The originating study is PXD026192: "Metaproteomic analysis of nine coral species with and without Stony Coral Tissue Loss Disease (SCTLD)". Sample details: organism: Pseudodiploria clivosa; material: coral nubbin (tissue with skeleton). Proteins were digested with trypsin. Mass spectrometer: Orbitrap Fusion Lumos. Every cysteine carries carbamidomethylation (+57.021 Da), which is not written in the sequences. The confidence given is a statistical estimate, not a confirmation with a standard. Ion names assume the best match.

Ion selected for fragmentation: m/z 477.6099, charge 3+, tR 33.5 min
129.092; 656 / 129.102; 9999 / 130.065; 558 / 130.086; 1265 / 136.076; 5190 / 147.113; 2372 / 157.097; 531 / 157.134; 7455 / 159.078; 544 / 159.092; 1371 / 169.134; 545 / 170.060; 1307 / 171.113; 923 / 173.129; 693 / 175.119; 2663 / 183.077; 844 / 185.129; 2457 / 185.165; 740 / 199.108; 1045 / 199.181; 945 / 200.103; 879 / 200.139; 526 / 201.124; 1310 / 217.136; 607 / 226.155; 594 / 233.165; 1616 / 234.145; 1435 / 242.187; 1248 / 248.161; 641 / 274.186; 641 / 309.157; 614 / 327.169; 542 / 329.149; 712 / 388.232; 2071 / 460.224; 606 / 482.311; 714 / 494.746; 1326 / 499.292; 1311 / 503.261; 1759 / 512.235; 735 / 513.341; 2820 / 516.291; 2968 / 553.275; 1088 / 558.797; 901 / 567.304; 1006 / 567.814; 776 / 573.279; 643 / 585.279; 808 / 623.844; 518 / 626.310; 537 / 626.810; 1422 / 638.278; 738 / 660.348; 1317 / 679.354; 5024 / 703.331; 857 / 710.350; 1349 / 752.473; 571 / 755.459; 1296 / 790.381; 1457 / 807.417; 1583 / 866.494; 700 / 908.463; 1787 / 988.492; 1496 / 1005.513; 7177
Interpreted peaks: 175.119 is y1 +R, 274.186 is y2 +V, 388.232 is y3 +N, 516.291 is y4 +Q, 679.354 is y5 +Y, 807.417 is y6 +Q, 908.463 is y7 +T, 1005.513 is y8 +P, 503.261 is y8^2, 567.304 is y9^2 +K, 623.844 is y10^2 +L, 185.129 is b2 +AL, 752.473 is b7, 790.381 is y6-NH3, 988.492 is y8-NH3, 494.746 is y8-NH3^2, 558.797 is y9-NH3^2, 157.134 is a2, 171.113 is int PT-CO, 199.108 is int PT, 226.155 is int KP, 242.187 is int LK, 309.157 is int PTQ-H2O, 327.169 is int PTQ, 136.076 is imm. Y
Leading candidate: ALLKPTQYQNVR
How sure: very strong, 99%
Mods: none
Calculated monoisotopic mass: 1429.8041 Da
Precursor error: +2.6 ppm
Share of listed intensity explained: 53%
Peptide ends: one end was not made by the enzyme